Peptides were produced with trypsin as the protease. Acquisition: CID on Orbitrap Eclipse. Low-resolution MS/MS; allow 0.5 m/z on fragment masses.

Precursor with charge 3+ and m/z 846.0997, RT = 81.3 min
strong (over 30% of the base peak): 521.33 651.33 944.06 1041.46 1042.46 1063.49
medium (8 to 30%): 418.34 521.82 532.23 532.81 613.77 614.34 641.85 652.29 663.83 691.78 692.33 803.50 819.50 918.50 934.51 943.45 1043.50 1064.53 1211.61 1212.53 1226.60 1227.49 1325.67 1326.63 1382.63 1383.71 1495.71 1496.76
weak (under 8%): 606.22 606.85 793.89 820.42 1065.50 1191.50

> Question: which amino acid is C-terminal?
That is arginine (R).

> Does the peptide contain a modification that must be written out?
Yes. To be listed: a TMTpro tag on the N-terminus and carbamidomethylation on C2.

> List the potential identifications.
[+304.2071]-IC[+57.0215]QLDEYVGLPVGHPESYR (confident, 99%)

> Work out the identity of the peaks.
b1: 418.34
y9 2+: 521.33
b6 2+: 532.23
y11 2+: 606.22
b7 2+: 613.77
y5: 651.33
y5 iso1: 652.29
b9 2+: 691.78
b4: 819.50
b4 iso1: 820.42
b5: 934.51
b14 2+: 943.45
y9: 1041.46
y9 iso1: 1042.46
b6: 1063.49
b6 iso1: 1064.53
y11: 1211.61
y11 iso1: 1212.53
b7: 1226.60
b7 iso1: 1227.49
b8: 1325.67
b9: 1382.63
b9 iso1: 1383.71
b10: 1495.71
b10 iso1: 1496.76

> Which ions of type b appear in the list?
b1, b4, b5, b6, b7, b8, b9, b10 and b14.

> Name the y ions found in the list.
y5, y9 and y11.

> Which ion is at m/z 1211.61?
What appears at m/z 1211.61 is y11, namely the last 11 residues (GLPVGHPESYR), charge 1+.

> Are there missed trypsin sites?
No site was missed.